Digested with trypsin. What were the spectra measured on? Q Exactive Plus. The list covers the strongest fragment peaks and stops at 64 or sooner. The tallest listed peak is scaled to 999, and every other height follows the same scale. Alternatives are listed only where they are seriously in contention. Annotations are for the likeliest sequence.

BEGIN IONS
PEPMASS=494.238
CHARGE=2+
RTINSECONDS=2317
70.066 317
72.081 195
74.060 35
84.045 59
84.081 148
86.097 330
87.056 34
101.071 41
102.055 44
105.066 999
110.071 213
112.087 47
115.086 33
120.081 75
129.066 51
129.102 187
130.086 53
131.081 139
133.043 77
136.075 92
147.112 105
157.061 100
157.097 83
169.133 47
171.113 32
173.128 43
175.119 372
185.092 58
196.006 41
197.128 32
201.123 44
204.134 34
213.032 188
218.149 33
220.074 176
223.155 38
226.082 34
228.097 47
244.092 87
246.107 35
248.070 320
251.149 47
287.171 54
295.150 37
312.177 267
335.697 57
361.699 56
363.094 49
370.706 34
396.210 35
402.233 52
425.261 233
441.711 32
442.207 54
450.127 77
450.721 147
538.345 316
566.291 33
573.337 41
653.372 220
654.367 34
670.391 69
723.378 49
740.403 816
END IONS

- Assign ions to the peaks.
  86.097 → imm(L/I)
110.071 → imm(H)
112.087 → imm(R-NH3)
133.043 → imm(C(cam))
175.119 → y1
220.074 → a2
223.155 → int LH-CO
248.070 → b2
251.149 → int LH
295.150 → y2-NH3
312.177 → y2
361.699 → y6-H2O++
363.094 → int C[Carbamidomethyl]SD
370.706 → y6++
425.261 → y3
441.711 → y7-H2O++
442.207 → y7-NH3++
450.127 → b4
450.721 → y7++
538.345 → y4
653.372 → y5
723.378 → y6-NH3
740.403 → y6

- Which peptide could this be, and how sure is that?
  SC[Carbamidomethyl]SDLLHR (prob. 0.99)

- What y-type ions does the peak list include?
  y1, y2, y3, y4, y5, y6 and y7.

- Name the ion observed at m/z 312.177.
  The peak at m/z 312.177 is assigned to y2, which represents the last 2 residues (HR), charge 1+.

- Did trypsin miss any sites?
  No missed sites.

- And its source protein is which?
  Integrator complex subunit 10 (Ints10, Q8K2A7), residues 280 to 287.